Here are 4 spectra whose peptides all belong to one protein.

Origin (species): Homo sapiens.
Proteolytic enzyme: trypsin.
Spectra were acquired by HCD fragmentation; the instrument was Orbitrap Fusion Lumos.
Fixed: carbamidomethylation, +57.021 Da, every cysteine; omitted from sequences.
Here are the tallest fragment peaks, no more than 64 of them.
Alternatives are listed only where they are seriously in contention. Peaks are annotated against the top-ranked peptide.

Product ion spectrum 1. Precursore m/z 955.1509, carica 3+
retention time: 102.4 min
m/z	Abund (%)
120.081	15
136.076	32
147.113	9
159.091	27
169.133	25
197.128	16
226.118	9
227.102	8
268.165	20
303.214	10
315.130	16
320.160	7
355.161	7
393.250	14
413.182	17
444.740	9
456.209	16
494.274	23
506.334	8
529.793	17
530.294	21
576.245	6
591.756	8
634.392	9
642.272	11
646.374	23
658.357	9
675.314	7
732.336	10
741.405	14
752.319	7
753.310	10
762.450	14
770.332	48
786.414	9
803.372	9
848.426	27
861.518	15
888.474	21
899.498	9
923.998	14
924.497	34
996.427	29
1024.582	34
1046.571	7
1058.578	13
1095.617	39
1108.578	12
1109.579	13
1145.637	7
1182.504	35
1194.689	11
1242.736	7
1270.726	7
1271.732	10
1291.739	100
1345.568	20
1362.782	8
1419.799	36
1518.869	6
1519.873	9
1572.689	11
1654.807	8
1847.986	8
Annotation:
mz,ion
147.113,y(1) +K
393.250,y(3) +FV
197.128,y(3)^2+
506.334,y(4) +I
634.392,y(5) +Q
762.450,y(6) +Q
861.518,y(7) +V
1024.582,y(8) +Y
1095.617,y(9) +A
1194.689,y(10) +V
1291.739,y(11) +P
646.374,y(11)^2+
1362.782,y(12) +A
1419.799,y(13) +G
1518.869,y(14) +V
315.130,b(3) +QGE
642.272,b(6) +PTE
770.332,b(7) +Q
996.427,b(9) +PE
1182.504,b(10) +W
1345.568,b(11) +Y
1572.689,b(14) +VGA
752.319,b(7)-18
753.310,b(7)-17
226.118,int. QP
227.102,int. EP
268.165,int. APV
320.160,int. YVG
355.161,int. EQP
413.182,int. PEW
456.209,int. PTEQ
530.294,int. PVAYV
576.245,int. PEWY
658.357,int. PVAYVQ
675.314,int. PEWYV
732.336,int. PEWYVG
120.081,Imm-F
136.076,Imm-Y
159.091,Imm-W
1519.873,y(14) isotope
Proposed sequence: QGEPTEQPEWYVGAPVAYVQQIFVK, 0.99

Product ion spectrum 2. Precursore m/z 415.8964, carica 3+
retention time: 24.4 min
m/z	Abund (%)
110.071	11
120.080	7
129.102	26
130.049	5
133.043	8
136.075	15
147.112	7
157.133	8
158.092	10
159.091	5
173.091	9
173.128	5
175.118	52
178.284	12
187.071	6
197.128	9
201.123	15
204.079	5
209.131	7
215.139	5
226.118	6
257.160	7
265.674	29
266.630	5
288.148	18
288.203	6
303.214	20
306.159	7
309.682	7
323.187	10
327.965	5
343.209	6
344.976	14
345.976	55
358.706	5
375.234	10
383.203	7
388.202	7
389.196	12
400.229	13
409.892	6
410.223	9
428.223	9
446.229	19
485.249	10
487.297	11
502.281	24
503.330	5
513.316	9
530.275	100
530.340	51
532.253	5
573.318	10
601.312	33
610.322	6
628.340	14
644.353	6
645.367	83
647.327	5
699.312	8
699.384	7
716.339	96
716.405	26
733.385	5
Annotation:
mz,ion
175.118,y(1) +R
303.214,y(2) +K
209.131,y(3)^2+ +N
530.340,y(4) +L
265.674,y(4)^2+
645.367,y(5) +D
323.187,y(5)^2+
716.405,y(6) +A
358.706,y(6)^2+
288.148,b(2) +RM
530.275,b(4) +EL
601.312,b(5) +A
716.339,b(6) +D
158.092,y(1)-17
400.229,y(3)-17
513.316,y(4)-17
257.160,y(4)-17^2+
628.340,y(5)-17
699.384,y(6)-17
699.312,b(6)-17
389.196,a(3)
502.281,a(4)
573.318,a(5)
409.892,prec-18^3+
410.223,prec-17^3+
187.071,int. AD
Proposed sequence: RMELADLNKR, 0.99

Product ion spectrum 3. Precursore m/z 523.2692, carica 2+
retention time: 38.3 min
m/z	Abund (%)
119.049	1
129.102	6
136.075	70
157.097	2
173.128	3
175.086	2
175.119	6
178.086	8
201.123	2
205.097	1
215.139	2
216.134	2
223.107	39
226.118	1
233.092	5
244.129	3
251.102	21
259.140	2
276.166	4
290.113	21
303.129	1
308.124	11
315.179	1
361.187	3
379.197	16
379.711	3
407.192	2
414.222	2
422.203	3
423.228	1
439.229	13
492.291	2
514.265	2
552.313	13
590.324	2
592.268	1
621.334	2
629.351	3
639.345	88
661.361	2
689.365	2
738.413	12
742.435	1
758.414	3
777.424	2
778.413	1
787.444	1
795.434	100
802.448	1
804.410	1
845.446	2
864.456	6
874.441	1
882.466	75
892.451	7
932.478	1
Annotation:
mz,ion
175.119,y(1) +R
276.166,y(2) +T
439.229,y(3) +Y
552.313,y(4) +L
639.345,y(5) +S
738.413,y(6) +V
795.434,y(7) +G
882.466,y(8) +S
251.102,b(2) +YS
308.124,b(3) +G
407.192,b(4) +V
259.140,y(2)-17
422.203,y(3)-17
621.334,y(5)-18
777.424,y(7)-18
778.413,y(7)-17
864.456,y(8)-18
233.092,b(2)-18
290.113,b(3)-18
223.107,a(2)
379.197,a(4)
514.265,prec-18^2+
129.102,int. GV-28
157.097,int. GV
173.128,int. SL-28
201.123,int. SL
226.118,int. SGV-18
244.129,int. SGV
136.075,Imm-Y
Proposed sequence: YSGVSLYTR, 0.99

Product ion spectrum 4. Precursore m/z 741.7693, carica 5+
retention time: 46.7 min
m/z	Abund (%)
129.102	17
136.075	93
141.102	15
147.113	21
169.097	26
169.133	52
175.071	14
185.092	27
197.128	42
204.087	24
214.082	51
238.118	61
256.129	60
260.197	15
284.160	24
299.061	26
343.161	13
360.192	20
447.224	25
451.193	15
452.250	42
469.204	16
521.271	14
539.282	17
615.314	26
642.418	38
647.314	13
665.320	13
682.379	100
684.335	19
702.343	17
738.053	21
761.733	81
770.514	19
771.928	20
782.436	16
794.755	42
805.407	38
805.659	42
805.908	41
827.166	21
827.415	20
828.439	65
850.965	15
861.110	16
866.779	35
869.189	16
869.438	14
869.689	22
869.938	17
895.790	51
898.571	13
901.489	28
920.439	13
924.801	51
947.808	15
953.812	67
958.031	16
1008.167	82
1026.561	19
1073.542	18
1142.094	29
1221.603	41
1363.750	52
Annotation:
mz,ion
147.113,y(1) +K
260.197,y(2) +L
642.418,y(6)
770.514,y(7) +K
898.571,y(8) +Q
1363.750,y(12)
682.379,y(12)^2+
782.436,y(14)^2+ +TV
850.965,y(15)^2+ +H
901.489,y(16)^2+ +T
958.031,y(17)^2+ +L
1026.561,y(18)^2+ +H
738.053,y(19)^3+ +C
1142.094,y(20)^2+ +A
761.733,y(20)^3+
794.755,y(21)^3+ +V
828.439,y(22)^3+ +T
866.779,y(23)^3+ +D
895.790,y(24)^3+ +S
924.801,y(25)^3+ +S
953.812,y(26)^3+ +S
1008.167,y(27)^3+ +Y
1073.542,y(29)^3+ +PV
129.102,y(1)-18
214.082,b(3)-18
469.204,b(6)-18
665.320,b(8)-18
141.102,int. PA-28
169.097,int. PA
169.133,int. PV-28
175.071,int. SS
185.092,int. SP
197.128,int. PV
238.118,int. SPA-18
256.129,int. SPA
284.160,int. SPV
343.161,int. SSPA
360.192,int. PVY
447.224,int. SPVY
452.250,int. PASPV
615.314,int. PASPVY
136.075,Imm-Y
Proposed sequence: GSSPASPVYSSSDTVACHLTHTVPCAHQKPITALK, 0.99

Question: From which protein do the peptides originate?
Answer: Sterol regulatory element-binding protein cleavage-activating protein (SCAP, Q12770).

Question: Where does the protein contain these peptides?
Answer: QGEPTEQPEWYVGAPVAYVQQIFVK (75-99), YSGVSLYTR (220-228), RMELADLNKR (446-455), GSSPASPVYSSSDTVACHLTHTVPCAHQKPITALK (1052-1086).

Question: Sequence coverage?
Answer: In residues: 79 of 1279, or 6%.